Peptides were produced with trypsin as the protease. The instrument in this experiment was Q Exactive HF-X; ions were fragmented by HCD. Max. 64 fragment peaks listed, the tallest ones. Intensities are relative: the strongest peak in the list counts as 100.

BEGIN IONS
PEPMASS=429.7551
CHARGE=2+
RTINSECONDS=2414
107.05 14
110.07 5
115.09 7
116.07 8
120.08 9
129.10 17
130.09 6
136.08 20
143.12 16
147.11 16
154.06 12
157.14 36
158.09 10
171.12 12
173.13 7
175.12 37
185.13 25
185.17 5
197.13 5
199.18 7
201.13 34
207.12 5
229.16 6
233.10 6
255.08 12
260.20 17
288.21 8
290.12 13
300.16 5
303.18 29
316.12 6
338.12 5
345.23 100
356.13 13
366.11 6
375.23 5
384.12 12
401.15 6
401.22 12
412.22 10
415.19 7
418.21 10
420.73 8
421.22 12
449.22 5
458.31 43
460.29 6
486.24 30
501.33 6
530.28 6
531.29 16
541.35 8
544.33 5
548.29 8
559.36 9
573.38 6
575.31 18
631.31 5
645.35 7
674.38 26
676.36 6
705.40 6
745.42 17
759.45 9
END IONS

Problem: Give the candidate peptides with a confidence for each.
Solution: LAVAEDIK - 99%

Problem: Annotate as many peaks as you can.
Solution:
ion	m/z
y1-H2O	129.10
y1-NH3	130.09
y1	147.11
a2	157.14
b2	185.13
y2	260.20
y3	375.23
y5	575.31
y6	674.38
y7	745.42

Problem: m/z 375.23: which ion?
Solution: The annotation at m/z 375.23 is y3, which stands for the last 3 residues (DIK), charge 1+.

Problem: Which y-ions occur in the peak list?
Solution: y1, y2, y3, y5, y6 and y7.

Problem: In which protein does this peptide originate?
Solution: Acyl carrier protein (acpP, A0AB35FXN4, Leuconostoc gelidum), residues 57 to 64 (other genes whose proteins hold it: 1).

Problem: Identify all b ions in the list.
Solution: b2.